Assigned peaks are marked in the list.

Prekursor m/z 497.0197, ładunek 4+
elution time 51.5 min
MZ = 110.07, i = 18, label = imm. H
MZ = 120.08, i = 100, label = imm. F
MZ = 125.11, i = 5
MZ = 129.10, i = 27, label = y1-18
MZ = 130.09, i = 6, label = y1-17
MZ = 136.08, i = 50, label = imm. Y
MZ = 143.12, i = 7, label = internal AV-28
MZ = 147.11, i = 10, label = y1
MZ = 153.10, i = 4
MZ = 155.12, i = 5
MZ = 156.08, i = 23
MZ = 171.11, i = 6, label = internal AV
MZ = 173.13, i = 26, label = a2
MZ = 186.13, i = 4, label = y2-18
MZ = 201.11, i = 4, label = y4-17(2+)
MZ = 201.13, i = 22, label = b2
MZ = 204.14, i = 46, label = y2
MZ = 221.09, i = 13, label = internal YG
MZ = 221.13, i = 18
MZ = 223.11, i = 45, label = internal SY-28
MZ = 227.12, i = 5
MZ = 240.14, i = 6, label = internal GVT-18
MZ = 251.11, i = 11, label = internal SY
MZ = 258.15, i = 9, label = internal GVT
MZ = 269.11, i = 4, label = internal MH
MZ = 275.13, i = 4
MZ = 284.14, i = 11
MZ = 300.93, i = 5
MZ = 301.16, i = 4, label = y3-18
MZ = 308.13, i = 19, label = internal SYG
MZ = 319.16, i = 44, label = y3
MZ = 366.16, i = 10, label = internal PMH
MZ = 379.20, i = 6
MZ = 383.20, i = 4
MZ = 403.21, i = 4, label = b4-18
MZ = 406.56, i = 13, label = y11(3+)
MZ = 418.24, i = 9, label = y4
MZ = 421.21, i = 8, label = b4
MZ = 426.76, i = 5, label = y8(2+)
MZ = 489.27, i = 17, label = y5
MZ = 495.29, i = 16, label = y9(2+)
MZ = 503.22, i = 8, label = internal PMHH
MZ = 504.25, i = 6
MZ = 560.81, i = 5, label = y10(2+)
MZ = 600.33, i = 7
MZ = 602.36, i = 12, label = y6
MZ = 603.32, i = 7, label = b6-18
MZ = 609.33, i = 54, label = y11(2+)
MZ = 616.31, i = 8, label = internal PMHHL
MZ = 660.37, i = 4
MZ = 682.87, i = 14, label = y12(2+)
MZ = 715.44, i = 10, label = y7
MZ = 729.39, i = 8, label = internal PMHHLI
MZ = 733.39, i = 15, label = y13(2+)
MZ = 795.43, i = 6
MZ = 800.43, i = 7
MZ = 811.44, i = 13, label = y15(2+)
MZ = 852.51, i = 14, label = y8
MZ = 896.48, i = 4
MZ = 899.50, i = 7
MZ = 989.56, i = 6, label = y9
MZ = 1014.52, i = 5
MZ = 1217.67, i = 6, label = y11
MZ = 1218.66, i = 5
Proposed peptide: LSYGVTFPMHHLIAVN(deam)GK
Confidence in the match: 0.99
Also possible: none in contention
Modified residues: deamidation on N16
Molecular formula: C92H141N23O24S
Share of listed intensity explained: 84%
Backbone bonds with an ion: 16 of 17
Stretches of unproven order: L1-S2

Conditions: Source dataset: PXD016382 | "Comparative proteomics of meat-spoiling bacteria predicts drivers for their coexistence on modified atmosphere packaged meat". Peptides were produced with trypsin as the protease. The instrument in this experiment was Q Exactive HF-X; ions were fragmented by HCD.